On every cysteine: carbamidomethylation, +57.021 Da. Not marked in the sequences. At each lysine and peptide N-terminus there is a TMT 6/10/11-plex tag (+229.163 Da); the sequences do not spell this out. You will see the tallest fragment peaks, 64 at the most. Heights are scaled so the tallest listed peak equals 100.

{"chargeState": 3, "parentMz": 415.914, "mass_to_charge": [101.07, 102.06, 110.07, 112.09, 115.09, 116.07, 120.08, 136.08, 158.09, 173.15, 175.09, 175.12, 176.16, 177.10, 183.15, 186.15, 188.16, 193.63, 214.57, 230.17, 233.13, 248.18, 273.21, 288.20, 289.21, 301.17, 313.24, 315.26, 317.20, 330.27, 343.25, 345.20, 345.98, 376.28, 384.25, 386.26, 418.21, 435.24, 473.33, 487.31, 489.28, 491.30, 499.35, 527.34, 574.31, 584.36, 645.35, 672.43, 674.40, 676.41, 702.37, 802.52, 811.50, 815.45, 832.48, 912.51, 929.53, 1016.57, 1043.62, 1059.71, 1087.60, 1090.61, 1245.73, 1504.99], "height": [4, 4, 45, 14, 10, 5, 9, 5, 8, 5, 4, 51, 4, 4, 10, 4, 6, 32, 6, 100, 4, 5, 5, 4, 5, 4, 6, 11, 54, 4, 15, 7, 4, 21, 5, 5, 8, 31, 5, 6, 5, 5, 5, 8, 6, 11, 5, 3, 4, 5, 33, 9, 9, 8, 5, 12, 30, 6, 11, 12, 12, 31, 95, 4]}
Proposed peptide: SPLGARPYR
Certainty: 99%
Also possible: none
Modifications: only the fixed ones; Calculated mass: 1244.7192 Da; Share of listed intensity explained: 58%; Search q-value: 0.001; Protein's organism: Homo sapiens; Neutral mass: 1244.720 Da; Order not shown by the fragments: A5-R6, P7-Y8
Fragment annotation:
Imm-R-NH3: 112.09
Imm-Y: 136.08
y1-NH3: 158.09
y1: 175.12
whole tag: 230.17
a1: 289.21
b1: 317.20
a2: 386.26
y3-NH3: 418.21
y3: 435.24
a3: 499.35
b3: 527.34
y4-NH3: 574.31
b4: 584.36
y5-NH3: 645.35
y6-NH3: 702.37
b6: 811.50
y7-NH3: 815.45
y7: 832.48
y8-NH3: 912.51
y8: 929.53
precursor: 1245.73

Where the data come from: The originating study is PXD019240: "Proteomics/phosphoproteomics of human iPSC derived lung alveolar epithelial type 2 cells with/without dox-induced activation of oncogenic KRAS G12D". Biological source: Homo sapiens. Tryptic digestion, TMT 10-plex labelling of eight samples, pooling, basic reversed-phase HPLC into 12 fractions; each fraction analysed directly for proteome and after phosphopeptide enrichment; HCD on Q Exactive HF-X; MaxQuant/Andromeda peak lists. Conditions of this sample: strain: iPSC line with NKX2-1 GFP and SFTPC tdTomato reporters; material: iPSC-derived alveolar epithelial type 2 cells; genotype: doxycycline-inducible KRAS G12D in AAVS1; extract: whole proteome; tmt mix: doxycycline vs vehicle. Protein digestion was performed with trypsin. Instrument of acquisition: Q Exactive HF-X. Fragment peaks have been charge-reduced to 1+ wherever their charge could be determined.